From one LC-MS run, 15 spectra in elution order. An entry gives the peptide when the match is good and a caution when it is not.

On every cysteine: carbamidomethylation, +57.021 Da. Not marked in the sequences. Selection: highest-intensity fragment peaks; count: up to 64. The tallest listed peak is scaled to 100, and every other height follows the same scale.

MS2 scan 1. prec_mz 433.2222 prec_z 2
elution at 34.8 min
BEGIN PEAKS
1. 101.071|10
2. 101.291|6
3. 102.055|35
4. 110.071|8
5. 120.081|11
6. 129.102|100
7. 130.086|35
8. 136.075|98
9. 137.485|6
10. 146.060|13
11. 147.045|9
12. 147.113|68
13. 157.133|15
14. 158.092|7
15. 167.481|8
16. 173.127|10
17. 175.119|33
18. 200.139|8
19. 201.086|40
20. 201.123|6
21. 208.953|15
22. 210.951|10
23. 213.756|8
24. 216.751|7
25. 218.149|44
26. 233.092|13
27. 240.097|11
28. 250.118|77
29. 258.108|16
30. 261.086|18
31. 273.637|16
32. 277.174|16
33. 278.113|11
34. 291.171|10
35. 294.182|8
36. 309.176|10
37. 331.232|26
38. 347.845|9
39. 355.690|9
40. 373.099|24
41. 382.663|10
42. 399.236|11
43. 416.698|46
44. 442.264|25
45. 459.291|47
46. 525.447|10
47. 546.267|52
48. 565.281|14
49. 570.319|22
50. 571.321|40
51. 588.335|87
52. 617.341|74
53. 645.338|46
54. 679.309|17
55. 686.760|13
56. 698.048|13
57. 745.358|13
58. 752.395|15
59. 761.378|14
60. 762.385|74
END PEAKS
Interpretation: NYEQLAK
ID confidence: 0.99
Lower-ranked matches: none
Share of listed intensity explained: 47%
Bonds covered: 5 of 6
Assigned peaks: 101.071 is Q immonium, 102.055 is E immonium, 129.102 is y1-H2O, 130.086 is y1-NH3, 136.075 is Y immonium, 147.113 is y1, 200.139 is y2-H2O, 201.123 is y2-NH3, 218.149 is y2, 250.118 is a2, 261.086 is b2-NH3, 278.113 is b2, 331.232 is y3, 442.264 is y4-NH3, 459.291 is y4, 570.319 is y5-H2O, 588.335 is y5

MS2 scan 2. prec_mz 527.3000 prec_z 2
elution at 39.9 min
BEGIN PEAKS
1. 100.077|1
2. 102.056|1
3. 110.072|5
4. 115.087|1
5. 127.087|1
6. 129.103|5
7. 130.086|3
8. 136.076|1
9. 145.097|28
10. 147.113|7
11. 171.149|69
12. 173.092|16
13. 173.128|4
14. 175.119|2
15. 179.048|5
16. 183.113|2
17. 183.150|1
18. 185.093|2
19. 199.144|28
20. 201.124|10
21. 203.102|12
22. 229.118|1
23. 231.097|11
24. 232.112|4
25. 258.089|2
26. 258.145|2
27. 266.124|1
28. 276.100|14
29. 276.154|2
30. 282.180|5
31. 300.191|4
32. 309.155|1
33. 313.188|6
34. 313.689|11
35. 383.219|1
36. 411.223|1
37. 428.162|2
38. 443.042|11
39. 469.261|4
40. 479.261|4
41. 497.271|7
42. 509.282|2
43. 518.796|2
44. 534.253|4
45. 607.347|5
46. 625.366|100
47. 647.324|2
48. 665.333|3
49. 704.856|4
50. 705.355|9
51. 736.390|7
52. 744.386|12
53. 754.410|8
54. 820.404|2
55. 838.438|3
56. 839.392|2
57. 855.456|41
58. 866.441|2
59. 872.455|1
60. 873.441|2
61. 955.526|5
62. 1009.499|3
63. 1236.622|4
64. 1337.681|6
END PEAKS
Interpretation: VVTEPPNGLK
ID confidence: 0.90
Lower-ranked matches: none
Share of listed intensity explained: 62%
Bonds covered: 4 of 9
Assigned peaks: 102.056 is E immonium, 129.103 is y1-H2O, 130.086 is y1-NH3, 147.113 is y1, 171.149 is a2, 173.128 is internal-VT-CO, 183.113 is internal-VT-H2O, 199.144 is b2, 201.124 is internal-VT, 203.102 is internal-TE-CO, 231.097 is internal-TE, 282.180 is b3-H2O, 300.191 is b3, 309.155 is internal-PPN, 313.188 is y6^2+, 411.223 is b4-H2O, 479.261 is internal-PPNGL, 625.366 is y6, 754.410 is y7, 838.438 is y8-NH3, 855.456 is y8

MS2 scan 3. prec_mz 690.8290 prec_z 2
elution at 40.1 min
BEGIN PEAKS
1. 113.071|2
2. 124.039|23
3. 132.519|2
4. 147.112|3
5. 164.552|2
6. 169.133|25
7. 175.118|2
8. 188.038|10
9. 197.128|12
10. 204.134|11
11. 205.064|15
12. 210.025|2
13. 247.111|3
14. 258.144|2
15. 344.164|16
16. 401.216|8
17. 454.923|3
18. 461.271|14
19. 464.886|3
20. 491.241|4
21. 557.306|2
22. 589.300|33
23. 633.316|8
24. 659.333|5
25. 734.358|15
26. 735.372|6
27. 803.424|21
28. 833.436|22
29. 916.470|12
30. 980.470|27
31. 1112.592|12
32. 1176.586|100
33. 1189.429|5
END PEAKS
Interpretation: GM(+15.99)PVM(+15.99)VTGDTGVGK
ID confidence: 0.99
Lower-ranked matches: none
Share of listed intensity explained: 65%
Bonds covered: 7 of 13
Assigned peaks: 147.112 is y1, 169.133 is internal-PV-CO, 197.128 is internal-PV, 204.134 is y2, 205.064 is b2, 247.111 is internal-VM(+15.99), 258.144 is internal-VTG, 344.164 is internal-M(+15.99)PV, 461.271 is y5, 633.316 is y7, 833.436 is y9, 916.470 is y10-CH4SO, 980.470 is y10, 1112.592 is y12-CH4SO, 1176.586 is y12

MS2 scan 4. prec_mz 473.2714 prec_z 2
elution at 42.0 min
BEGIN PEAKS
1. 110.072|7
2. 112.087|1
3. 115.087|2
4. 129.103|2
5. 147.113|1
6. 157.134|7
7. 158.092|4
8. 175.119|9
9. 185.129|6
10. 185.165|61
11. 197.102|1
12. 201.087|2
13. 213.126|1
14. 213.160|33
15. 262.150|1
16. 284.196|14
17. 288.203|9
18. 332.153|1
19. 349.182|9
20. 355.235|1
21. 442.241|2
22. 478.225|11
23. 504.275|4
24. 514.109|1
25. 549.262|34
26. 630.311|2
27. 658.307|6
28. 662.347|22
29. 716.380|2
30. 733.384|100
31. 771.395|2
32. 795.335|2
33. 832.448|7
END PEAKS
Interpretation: LVALAESSR
ID confidence: 0.99
Lower-ranked matches: none
Share of listed intensity explained: 88%
Bonds covered: 8 of 8
Assigned peaks: 112.087 is R-NH3 immonium, 157.134 is internal-AL-CO, 158.092 is y1-NH3, 175.119 is y1, 185.129 is internal-AL, 185.165 is a2, 201.087 is internal-AE, 213.160 is b2, 262.150 is y2, 284.196 is b3, 332.153 is y3-NH3, 349.182 is y3, 355.235 is internal-VALA, 478.225 is y4, 549.262 is y5, 662.347 is y6, 733.384 is y7, 832.448 is y8

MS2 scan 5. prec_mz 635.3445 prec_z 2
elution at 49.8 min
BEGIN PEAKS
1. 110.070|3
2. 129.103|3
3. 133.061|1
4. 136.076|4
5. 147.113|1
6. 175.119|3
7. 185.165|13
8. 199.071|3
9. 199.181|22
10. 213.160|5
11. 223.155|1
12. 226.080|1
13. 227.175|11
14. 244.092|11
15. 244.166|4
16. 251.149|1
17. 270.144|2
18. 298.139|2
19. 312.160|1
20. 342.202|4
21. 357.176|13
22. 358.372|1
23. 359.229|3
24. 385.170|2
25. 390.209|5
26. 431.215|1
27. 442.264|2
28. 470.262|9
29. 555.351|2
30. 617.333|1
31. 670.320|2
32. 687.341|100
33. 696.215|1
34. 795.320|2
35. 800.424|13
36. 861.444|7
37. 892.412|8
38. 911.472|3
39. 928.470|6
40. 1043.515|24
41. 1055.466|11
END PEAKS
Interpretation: LIDQLPAESQR
ID confidence: 0.99
Lower-ranked matches: none
Share of listed intensity explained: 73%
Bonds covered: 6 of 10
Assigned peaks: 175.119 is y1, 199.181 is a2, 227.175 is b2, 244.092 is internal-DQ, 298.139 is internal-PAE, 342.202 is b3, 357.176 is internal-IDQ, 385.170 is internal-PAES, 390.209 is y3, 442.264 is a4, 470.262 is b4, 670.320 is y6-NH3, 687.341 is y6, 800.424 is y7, 928.470 is y8, 1043.515 is y9

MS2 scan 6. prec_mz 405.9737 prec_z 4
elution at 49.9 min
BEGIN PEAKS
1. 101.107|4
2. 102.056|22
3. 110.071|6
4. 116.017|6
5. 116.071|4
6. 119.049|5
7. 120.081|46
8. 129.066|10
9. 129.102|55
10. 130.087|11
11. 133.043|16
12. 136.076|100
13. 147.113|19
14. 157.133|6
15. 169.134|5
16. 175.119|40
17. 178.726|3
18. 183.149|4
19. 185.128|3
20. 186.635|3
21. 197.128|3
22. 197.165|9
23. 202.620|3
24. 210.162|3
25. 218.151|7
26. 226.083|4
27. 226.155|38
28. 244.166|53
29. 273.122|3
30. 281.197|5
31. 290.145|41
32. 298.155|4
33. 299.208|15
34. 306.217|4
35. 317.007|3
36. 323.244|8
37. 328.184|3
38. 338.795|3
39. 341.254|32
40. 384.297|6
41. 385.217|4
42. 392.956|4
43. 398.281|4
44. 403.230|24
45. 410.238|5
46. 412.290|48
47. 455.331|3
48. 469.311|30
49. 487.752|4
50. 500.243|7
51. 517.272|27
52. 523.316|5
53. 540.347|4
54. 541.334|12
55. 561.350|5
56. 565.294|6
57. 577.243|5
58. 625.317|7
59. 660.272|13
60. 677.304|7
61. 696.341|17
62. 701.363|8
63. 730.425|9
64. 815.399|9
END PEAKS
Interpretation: KVIYGSNENFPKPK
ID confidence: 0.99
Lower-ranked matches: none
Share of listed intensity explained: 50%
Bonds covered: 7 of 13
Assigned peaks: 101.107 is a1, 102.056 is E immonium, 120.081 is F immonium, 129.102 is y1-H2O, 130.087 is y1-NH3, 136.076 is Y immonium, 147.113 is y1, 186.635 is y3^2+, 210.162 is b2-H2O, 226.155 is y2-H2O, 244.166 is y2, 323.244 is b3-H2O, 341.254 is b3, 469.311 is y4, 561.350 is b5, 625.317 is b11^2+, 730.425 is y6
Apparently also in the isolation window: KGLIECNIDR (3+), giving 175.119 is y1, 290.145 is y2, 299.208 is b3, 403.230 is y3, 412.290 is b4, 517.272 is y4, 541.334 is b5, 677.304 is y5, 701.363 is b6

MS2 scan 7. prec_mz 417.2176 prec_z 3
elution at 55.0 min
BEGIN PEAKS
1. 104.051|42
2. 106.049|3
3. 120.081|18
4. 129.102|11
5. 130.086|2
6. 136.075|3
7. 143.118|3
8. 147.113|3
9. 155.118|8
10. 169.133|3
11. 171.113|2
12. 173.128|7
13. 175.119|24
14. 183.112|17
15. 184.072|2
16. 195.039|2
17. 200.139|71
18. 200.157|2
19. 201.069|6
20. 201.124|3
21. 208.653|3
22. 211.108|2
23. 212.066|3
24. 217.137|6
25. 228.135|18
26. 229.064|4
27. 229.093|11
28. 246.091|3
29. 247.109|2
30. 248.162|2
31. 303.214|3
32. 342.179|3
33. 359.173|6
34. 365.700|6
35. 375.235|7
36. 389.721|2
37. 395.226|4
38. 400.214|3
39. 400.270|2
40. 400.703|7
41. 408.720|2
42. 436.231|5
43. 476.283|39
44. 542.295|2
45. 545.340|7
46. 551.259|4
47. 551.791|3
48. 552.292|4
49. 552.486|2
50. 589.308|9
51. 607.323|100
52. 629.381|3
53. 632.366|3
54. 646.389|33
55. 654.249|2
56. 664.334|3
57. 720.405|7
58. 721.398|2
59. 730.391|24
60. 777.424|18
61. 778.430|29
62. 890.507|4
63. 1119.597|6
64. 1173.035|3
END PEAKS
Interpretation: MNNLMTELKR
ID confidence: 0.99
Lower-ranked matches: none
Share of listed intensity explained: 34%
Bonds covered: 8 of 9
Assigned peaks: 104.051 is M immonium, 175.119 is y1, 200.139 is y3-NH3^2+, 208.653 is y3^2+, 229.064 is b2-NH3, 246.091 is b2, 303.214 is y2, 342.179 is internal-NNL, 359.173 is internal-NLM, 545.340 is y4, 646.389 is y5, 777.424 is y6, 890.507 is y7

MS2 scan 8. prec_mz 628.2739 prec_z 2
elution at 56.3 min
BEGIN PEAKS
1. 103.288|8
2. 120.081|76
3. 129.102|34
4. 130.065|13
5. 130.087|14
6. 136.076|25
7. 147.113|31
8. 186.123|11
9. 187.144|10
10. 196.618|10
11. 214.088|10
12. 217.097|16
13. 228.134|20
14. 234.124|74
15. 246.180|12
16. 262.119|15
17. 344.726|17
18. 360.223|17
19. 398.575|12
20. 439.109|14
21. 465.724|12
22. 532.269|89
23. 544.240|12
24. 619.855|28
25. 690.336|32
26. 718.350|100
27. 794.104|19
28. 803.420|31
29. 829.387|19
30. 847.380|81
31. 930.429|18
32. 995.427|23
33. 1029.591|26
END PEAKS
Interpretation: NFM(+15.99)EWGDNVK
ID confidence: 0.99
Lower-ranked matches: none
Share of listed intensity explained: 62%
Bonds covered: 7 of 9
Assigned peaks: 120.081 is F immonium, 129.102 is y1-H2O, 130.087 is y1-NH3, 147.113 is y1, 234.124 is a2, 246.180 is y2, 262.119 is b2, 360.223 is y3, 532.269 is y5, 718.350 is y6, 829.387 is y7-H2O, 847.380 is y7, 930.429 is y8-CH4SO

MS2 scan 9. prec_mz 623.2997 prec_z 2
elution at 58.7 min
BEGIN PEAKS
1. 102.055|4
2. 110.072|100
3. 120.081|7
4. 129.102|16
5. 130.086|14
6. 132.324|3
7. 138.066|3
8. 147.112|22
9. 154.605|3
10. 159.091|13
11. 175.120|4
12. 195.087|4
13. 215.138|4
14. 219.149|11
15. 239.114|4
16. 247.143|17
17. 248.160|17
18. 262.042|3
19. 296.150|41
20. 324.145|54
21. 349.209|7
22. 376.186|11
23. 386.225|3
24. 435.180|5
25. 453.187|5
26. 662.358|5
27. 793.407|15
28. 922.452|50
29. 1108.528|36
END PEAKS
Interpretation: HWEMLEATTK
ID confidence: 0.99
Lower-ranked matches: none
Share of listed intensity explained: 83%
Bonds covered: 6 of 9
Assigned peaks: 102.055 is E immonium, 110.072 is H immonium, 129.102 is y1-H2O, 130.086 is y1-NH3, 147.112 is y1, 159.091 is W immonium, 248.160 is y2, 296.150 is a2, 324.145 is b2, 349.209 is y3, 435.180 is b3-H2O, 453.187 is b3, 793.407 is y7, 922.452 is y8, 1108.528 is y9

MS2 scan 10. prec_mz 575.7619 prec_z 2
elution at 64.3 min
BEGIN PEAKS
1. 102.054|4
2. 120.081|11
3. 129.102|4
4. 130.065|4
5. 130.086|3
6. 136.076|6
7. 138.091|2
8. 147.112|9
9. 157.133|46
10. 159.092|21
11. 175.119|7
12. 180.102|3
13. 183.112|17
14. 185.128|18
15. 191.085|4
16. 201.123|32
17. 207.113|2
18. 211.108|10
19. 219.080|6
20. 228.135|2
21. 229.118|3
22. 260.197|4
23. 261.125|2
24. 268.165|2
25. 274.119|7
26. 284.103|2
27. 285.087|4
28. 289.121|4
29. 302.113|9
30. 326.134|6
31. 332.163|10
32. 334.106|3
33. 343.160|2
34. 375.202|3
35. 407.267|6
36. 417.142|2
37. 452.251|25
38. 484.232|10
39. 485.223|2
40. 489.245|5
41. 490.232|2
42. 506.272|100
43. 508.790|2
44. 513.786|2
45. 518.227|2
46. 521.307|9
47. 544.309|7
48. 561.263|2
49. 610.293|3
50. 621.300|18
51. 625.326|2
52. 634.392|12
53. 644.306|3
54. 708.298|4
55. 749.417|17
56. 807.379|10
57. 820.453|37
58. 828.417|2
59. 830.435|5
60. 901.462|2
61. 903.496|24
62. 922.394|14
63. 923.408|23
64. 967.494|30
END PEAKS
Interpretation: EVDWDPSFR
ID confidence: 0.99
Lower-ranked matches: none
Share of listed intensity explained: 35%
Bonds covered: 5 of 8
Assigned peaks: 102.054 is a1, 120.081 is F immonium, 159.092 is W immonium, 175.119 is y1, 201.123 is a2, 211.108 is b2-H2O, 229.118 is b2, 326.134 is b3-H2O, 417.142 is internal-DWD, 489.245 is y4-NH3, 506.272 is y4, 621.300 is y5, 807.379 is y6
Apparently also in the isolation window: AIM(+15.99)ADINFIK (2+), giving 147.112 is y1, 185.128 is b2, 260.197 is y2, 332.163 is b3, 407.267 is y3, 518.227 is b5, 521.307 is y4, 634.392 is y5, 749.417 is y6, 820.453 is y7, 967.494 is y8

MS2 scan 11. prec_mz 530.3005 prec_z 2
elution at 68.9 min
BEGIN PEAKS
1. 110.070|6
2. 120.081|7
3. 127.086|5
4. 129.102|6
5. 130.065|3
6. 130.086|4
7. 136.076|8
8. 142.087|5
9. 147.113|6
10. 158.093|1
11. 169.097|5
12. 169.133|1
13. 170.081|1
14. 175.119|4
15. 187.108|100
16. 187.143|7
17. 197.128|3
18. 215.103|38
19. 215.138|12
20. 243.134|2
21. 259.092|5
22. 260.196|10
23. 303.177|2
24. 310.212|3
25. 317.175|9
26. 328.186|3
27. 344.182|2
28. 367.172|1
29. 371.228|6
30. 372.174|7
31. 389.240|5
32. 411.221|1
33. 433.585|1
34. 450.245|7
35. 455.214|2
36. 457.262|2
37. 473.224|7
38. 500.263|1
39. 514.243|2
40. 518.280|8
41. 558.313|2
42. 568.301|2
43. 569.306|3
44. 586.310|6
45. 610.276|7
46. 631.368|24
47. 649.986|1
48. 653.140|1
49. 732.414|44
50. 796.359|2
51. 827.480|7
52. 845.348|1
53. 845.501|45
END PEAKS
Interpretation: DVLTLEELK
ID confidence: 0.99
Lower-ranked matches: none
Share of listed intensity explained: 78%
Bonds covered: 7 of 8
Assigned peaks: 129.102 is y1-H2O, 130.086 is y1-NH3, 147.113 is y1, 187.108 is a2, 187.143 is internal-LT-CO, 197.128 is internal-LT-H2O, 215.103 is b2, 215.138 is internal-LT, 243.134 is internal-LE, 259.092 is internal-EE, 260.196 is y2, 328.186 is b3, 344.182 is internal-TLE, 371.228 is y3-H2O, 372.174 is internal-LEE, 389.240 is y3, 411.221 is b4-H2O, 457.262 is internal-LTLE, 473.224 is internal-TLEE, 518.280 is y4, 631.368 is y5, 732.414 is y6, 827.480 is y7-H2O, 845.501 is y7

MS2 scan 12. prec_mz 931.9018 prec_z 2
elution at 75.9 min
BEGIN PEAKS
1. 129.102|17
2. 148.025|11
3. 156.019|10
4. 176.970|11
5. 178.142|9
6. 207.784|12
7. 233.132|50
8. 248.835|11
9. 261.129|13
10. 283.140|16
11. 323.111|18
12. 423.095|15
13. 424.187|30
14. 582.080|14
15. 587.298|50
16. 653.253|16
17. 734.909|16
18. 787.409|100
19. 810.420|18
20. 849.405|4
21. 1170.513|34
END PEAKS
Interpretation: M(+15.99)IYFVDDMNMPEVDK
ID confidence: 0.60
Lower-ranked matches: none
Assigned peaks: 129.102 is y1-H2O, 233.132 is a2, 261.129 is b2, 424.187 is b3, 587.298 is y5

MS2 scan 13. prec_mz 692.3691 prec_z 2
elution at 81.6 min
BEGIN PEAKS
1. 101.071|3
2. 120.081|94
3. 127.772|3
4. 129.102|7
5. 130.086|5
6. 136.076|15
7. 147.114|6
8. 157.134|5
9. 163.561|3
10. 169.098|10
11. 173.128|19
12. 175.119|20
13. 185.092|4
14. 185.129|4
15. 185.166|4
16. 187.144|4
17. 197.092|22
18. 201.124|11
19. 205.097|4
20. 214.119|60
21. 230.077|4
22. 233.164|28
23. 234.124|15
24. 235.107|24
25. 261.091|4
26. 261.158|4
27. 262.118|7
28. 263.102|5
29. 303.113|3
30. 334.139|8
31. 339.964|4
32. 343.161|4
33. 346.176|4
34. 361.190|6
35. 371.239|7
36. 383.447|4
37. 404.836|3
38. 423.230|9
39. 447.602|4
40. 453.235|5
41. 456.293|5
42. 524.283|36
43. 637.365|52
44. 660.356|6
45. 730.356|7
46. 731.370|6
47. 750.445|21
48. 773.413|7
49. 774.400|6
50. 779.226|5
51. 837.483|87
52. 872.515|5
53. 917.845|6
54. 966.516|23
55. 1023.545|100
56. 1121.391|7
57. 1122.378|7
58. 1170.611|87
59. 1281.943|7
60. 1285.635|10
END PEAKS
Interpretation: VNFGESLLTTFR
ID confidence: 0.99
Lower-ranked matches: none
Share of listed intensity explained: 72%
Bonds covered: 9 of 11
Assigned peaks: 120.081 is F immonium, 173.128 is internal-SL-CO, 175.119 is y1, 197.092 is b2-NH3, 201.124 is internal-SL, 205.097 is internal-FG, 214.119 is b2, 234.124 is internal-NF-CO, 262.118 is internal-NF, 334.139 is internal-FGE, 361.190 is b3, 423.230 is y3, 524.283 is y4, 637.365 is y5, 750.445 is y6, 837.483 is y7, 966.516 is y8, 1023.545 is y9, 1170.611 is y10

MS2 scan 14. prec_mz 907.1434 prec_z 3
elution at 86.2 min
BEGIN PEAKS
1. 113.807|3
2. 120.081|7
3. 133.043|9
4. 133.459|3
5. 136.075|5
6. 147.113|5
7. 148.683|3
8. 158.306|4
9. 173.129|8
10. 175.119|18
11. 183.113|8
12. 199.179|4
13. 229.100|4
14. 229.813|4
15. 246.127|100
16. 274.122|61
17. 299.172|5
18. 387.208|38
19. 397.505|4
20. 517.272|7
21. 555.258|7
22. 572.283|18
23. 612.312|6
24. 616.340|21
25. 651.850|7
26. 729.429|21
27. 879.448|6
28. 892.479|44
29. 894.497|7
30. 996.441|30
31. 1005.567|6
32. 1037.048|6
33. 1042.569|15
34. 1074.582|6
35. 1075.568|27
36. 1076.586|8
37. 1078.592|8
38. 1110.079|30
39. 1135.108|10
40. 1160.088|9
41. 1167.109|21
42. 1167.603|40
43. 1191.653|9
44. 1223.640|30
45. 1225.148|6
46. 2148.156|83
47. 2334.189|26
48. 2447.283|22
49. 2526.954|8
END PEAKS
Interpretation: CLLNAPIM(+15.99)TINKEEAIYIVNIDR
ID confidence: 0.90
Lower-ranked matches: none
Share of listed intensity explained: 72%
Bonds covered: 10 of 22
Assigned peaks: 133.043 is a1, 136.075 is Y immonium, 175.119 is y1, 246.127 is a2, 274.122 is b2, 299.172 is internal-LNA, 387.208 is b3, 517.272 is y4, 555.258 is b5-NH3, 572.283 is b5, 616.340 is y5, 729.429 is y6, 892.479 is y7, 1005.567 is y8, 1042.569 is y18-CH4SO^2+, 1074.582 is y18^2+, 1110.079 is y19^2+, 1135.108 is y20-CH4SO^2+, 1167.109 is y20^2+, 1167.603 is y20^2+ M+1, 1191.653 is y21-CH4SO^2+, 1223.640 is y21^2+, 2148.156 is y18

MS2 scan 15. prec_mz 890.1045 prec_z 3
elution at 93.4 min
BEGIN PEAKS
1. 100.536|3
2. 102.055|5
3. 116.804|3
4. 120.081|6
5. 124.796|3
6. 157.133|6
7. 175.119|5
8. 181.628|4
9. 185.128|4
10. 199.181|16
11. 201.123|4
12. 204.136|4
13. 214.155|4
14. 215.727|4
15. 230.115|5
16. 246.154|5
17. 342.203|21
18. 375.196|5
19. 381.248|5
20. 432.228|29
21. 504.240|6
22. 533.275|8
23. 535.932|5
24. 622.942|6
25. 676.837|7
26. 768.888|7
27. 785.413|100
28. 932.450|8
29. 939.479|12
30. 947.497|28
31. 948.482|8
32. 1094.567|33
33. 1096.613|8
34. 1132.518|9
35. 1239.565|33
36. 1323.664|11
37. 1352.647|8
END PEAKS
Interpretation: (-17.03)-QIAIEKDEAEEILAEAM(+15.99)PALEEAR
ID confidence: 0.90
Lower-ranked matches: none
Share of listed intensity explained: 50%
Bonds covered: 9 of 23
Assigned peaks: 102.055 is E immonium, 157.133 is internal-IA-CO, 175.119 is y1, 185.128 is internal-IA, 246.154 is y2, 375.196 is y3, 504.240 is y4, 676.837 is b12^2+, 768.888 is b14^2+, 785.413 is y7, 932.450 is y8, 939.479 is y9-CH4SO, 1132.518 is y10, 1239.565 is b11, 1352.647 is b12

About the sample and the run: The sample originates from Drosophila melanogaster. The sample: strain: w1118; material: sperm from seminal vesicles; time: 7 days old; medium: cornmeal medium. enzyme=trypsin. The instrument was Q Exactive.